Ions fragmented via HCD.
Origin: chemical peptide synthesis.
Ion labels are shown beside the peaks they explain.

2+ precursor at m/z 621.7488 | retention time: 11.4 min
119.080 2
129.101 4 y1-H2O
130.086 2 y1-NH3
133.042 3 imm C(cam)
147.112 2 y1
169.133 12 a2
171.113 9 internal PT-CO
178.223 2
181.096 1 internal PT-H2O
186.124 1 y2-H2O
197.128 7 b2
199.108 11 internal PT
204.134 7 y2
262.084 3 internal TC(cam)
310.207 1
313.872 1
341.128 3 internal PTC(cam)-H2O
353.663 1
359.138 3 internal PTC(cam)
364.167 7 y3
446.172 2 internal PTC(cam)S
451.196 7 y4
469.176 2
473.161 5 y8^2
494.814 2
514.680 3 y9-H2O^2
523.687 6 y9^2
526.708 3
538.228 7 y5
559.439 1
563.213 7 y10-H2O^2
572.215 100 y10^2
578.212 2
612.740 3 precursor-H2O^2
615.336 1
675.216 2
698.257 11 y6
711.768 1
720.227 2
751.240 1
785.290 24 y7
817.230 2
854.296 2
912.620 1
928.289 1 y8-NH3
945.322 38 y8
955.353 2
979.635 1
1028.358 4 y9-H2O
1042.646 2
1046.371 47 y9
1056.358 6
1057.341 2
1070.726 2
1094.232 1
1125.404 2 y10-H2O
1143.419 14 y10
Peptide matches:
#1 VPTC(cam)SC(cam)SSC(cam)GK: very high, 99%
Mods: carbamidomethylation on C4, carbamidomethylation on C6 and carbamidomethylation on C9
Molecular formula: C46H79N15O19S3
Monoisotopic mass: 1241.4839 Da
Mass error: -0.7 ppm
Share of listed intensity explained: 89%
Bond coverage: 10 of 10